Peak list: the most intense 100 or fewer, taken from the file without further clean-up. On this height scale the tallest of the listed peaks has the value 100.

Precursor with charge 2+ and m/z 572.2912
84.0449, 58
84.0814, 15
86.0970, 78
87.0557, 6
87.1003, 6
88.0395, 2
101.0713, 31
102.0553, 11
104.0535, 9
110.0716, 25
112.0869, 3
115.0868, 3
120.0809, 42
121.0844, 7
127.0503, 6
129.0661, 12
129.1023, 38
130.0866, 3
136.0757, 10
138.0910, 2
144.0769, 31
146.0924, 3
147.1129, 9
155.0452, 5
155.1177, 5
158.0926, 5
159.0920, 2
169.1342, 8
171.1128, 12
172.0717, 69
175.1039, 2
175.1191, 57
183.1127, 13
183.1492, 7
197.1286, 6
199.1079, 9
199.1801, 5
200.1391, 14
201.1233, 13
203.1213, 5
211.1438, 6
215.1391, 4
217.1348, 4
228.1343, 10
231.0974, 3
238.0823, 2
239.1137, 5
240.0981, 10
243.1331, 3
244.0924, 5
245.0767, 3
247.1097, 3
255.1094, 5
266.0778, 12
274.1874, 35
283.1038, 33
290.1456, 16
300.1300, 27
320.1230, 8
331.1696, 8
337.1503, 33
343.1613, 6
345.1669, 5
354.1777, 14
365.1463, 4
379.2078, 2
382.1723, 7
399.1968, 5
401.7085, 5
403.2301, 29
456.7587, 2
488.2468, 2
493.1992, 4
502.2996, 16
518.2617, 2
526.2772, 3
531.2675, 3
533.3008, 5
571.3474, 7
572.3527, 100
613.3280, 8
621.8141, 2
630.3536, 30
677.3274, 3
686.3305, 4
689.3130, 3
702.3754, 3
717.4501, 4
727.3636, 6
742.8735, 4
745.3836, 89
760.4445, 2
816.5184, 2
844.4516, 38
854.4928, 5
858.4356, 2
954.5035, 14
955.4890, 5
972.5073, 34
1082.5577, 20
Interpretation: [Carbamyl]-QQVDQVLDR (0.85)
Chemical formula: C46H78N16O18
Monoisotopic mass: 1142.5680 Da
Precursor mass error: -0.1 ppm
Intensity explained: 52%
Bond coverage: 8 of 8
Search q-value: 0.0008
Protein: Tubulin alpha chain (NEMVEDRAFT_v1g242597, A7S3G2)
Position in protein: 113-121
Measured neutral mass: 1142.568 Da
Fragment matches: 175.1191 is y1 | 290.1456 is y2 | 403.2301 is y3 | 502.2996 is y4 | 630.3536 is y5 | 745.3836 is y6 | 844.4516 is y7 | 972.5073 is y8 | 172.0717 is b1 | 300.1300 is b2 | 399.1968 is b3 | 158.0926 is y1-NH3 | 613.3280 is y5-NH3 | 954.5035 is y8-H2O | 955.4890 is y8-NH3 | 283.1038 is b2-NH3 | 382.1723 is b3-NH3 | 144.0769 is a1 | 200.1391 is int. QV-CO | 228.1343 is int. QV | 244.0924 is int. DQ | 343.1613 is int. QVD | 84.0449 is imm(Q-NH3) | 86.0970 is imm(L/I) | 88.0395 is imm(D) | 101.0713 is imm(Q) | 112.0869 is imm(R-NH3) | 87.1003 is imm(L/I) M+1

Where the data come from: The origin of the sample is Nematostella vectensis. Cleaved with trypsin. The instrument was Q Exactive. Where isotope peaks gave a fragment's charge, it was converted to its singly charged m/z.